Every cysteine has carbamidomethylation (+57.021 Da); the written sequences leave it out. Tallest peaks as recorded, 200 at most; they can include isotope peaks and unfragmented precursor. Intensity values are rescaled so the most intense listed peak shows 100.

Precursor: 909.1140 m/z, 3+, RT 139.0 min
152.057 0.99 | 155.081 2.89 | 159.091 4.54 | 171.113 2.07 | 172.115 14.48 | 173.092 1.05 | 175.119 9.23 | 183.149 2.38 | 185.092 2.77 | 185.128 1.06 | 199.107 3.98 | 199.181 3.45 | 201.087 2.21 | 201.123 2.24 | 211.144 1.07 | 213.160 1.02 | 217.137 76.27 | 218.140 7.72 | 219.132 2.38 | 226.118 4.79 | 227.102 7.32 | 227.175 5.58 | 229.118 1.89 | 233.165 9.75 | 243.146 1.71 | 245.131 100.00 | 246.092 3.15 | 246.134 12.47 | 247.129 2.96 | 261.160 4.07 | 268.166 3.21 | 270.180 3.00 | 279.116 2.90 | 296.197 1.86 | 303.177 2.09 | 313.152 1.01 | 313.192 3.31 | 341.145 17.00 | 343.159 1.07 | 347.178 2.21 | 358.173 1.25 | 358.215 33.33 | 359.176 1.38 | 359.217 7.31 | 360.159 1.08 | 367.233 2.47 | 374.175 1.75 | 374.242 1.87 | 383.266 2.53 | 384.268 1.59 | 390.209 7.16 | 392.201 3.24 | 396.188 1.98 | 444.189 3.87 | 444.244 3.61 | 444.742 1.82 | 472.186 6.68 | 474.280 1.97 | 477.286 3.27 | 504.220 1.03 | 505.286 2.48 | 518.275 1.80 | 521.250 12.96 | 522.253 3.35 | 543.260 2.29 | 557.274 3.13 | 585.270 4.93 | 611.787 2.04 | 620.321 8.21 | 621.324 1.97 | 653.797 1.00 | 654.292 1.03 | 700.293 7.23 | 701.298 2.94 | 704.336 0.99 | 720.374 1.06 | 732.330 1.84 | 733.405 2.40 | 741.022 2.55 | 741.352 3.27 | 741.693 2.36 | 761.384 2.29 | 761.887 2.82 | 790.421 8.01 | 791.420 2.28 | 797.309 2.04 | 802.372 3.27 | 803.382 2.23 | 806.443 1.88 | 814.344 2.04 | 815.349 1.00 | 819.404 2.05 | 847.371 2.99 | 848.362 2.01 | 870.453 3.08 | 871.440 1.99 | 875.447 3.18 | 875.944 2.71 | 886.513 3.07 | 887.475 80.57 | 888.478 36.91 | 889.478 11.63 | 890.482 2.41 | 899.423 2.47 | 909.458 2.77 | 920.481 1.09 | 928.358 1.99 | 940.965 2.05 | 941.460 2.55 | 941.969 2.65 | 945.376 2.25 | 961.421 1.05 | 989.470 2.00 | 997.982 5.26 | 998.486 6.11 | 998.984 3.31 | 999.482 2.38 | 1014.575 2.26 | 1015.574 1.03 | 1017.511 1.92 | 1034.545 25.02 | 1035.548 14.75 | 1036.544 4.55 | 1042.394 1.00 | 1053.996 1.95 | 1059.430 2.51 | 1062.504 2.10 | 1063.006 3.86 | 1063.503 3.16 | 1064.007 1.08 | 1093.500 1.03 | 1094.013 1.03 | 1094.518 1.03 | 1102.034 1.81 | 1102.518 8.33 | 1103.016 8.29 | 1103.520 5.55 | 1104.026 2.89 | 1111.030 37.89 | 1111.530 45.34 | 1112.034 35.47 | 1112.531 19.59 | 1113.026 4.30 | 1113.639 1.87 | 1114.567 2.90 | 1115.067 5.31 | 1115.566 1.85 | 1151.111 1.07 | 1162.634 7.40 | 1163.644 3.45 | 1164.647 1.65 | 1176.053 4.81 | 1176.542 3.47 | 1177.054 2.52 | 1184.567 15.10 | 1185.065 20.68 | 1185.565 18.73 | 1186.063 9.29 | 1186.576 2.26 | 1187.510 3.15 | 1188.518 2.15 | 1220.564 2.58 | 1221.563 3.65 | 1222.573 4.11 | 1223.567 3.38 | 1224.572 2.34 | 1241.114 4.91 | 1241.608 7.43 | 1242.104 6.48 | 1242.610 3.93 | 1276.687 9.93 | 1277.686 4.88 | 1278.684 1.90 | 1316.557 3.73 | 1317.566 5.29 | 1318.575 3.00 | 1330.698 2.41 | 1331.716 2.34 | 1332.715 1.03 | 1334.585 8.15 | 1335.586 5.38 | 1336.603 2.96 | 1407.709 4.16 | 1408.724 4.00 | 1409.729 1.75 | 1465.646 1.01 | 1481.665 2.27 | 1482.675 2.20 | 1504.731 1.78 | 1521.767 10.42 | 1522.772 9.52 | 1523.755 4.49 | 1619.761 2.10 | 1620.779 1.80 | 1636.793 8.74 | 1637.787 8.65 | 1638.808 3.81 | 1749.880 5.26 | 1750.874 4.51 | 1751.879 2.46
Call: MLIFPENMLDNMNKFPGLVMSQR
Match confidence: 99%
Elemental formula: C120H193N31O33S4; Matched intensity: 81%; Backbone bonds with an ion: 21 of 22; Species: Ruegeria pomeroyi
Assigned peaks:
- b2, 245.131
- y8, 887.475
- a2, 217.137
- y19++ M+1, 1111.530
- y19++, 1111.030
- y8 M+1, 888.478
- y19++ M+2, 1112.034
- b3, 358.215
- y9, 1034.545
- y20++ M+1, 1185.065
- y19++ M+3, 1112.531
- y20++ M+2, 1185.565
- int PEN, 341.145
- y20++, 1184.567
- y9 M+1, 1035.548
- y4, 521.250
- b2 M+1, 246.134
- y8 M+2, 889.478
- y13, 1521.767
- y11, 1276.687
- int IF-CO, 233.165
- y13 M+1, 1522.772
- y20++ M+3, 1186.063
- y1, 175.119
- y14, 1636.793
- y14 M+1, 1637.787
- y19-NH3++, 1102.518
- y19-NH3++ M+1, 1103.016
- y5, 620.321
- y7, 790.421
- a2 M+1, 218.140
- y21++ M+1, 1241.608
- y10, 1162.634
- int PE, 227.102
- b3 M+1, 359.217
- int PENMLD, 700.293
- y3, 390.209
- int PENM, 472.186
- y21++ M+2, 1242.104
- y17++ M+1, 998.486
- int LI, 227.175
- y19-NH3++ M+2, 1103.520
- y17++, 997.982
- y15, 1749.880
- int PENML, 585.270
- y21++, 1241.114
- y11 M+1, 1277.686
- y20-NH3++, 1176.053
- y9 M+2, 1036.544
- y15 M+1, 1750.874
- y12, 1407.709
- int IF, 261.160
- y12 M+1, 1408.724
- int PE-CO, 199.107
- y21++ M+3, 1242.610
- y18++ M+1, 1063.006
- y8++, 444.244
- int LI-CO, 199.181
- y10 M+1, 1163.644
- y4 M+1, 522.253
- y17++ M+2, 998.984
- a4, 477.286
- int PGL, 268.166
- y15++, 875.447
- y18++ M+2, 1063.503
- int NM, 246.092
- y8-NH3, 870.453
- int GLV, 270.180
- int PENMLD M+1, 701.298
- y19-NH3++ M+3, 1104.026
- int PG, 155.081
- y13++ M+1, 761.887
- y15++ M+1, 875.944
- y16++ M+2, 941.969
- y16++ M+1, 941.460
- b4, 505.286
- int PGLV, 367.233
- y15 M+2, 1751.879
- y8 M+3, 890.482
- y6, 733.405
- y17++ M+3, 999.482
- y13++, 761.384
- y7 M+1, 791.420
- int LD-CO, 201.123
- y14-NH3, 1619.761
- y18++, 1062.504
- y2, 303.177
- int GL, 171.113
- y16++, 940.965
- y17-NH3++, 989.470
- y5 M+1, 621.324
- y18-NH3++, 1053.996
- y9-NH3, 1017.511
- y11 M+2, 1278.684
- int LD, 229.118
- int LIF, 374.242
- y8++ M+1, 444.742
- y19-H2O++, 1102.034
- y13-NH3, 1504.731
- y12 M+2, 1409.729
- int NK, 243.146
- y10 M+2, 1164.647
- int NML, 359.176
- y18++ M+3, 1064.007
- int MLD, 360.159
- int LDN, 343.159
- y4-NH3, 504.220
- int LV, 213.160

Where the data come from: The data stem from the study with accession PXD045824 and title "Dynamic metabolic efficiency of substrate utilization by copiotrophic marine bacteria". Species listed for the study: Alteromonas macleodii and Ruegeria pomeroyi DSS-3. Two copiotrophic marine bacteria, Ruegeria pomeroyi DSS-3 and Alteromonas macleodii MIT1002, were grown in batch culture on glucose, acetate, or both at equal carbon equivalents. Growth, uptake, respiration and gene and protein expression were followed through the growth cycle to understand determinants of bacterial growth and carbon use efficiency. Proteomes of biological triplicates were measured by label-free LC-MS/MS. Sample details: strain: DSS-3; material: cells; medium: glucose + acetate. Proteins were cut into peptides with trypsin. Instrument: Orbitrap Fusion.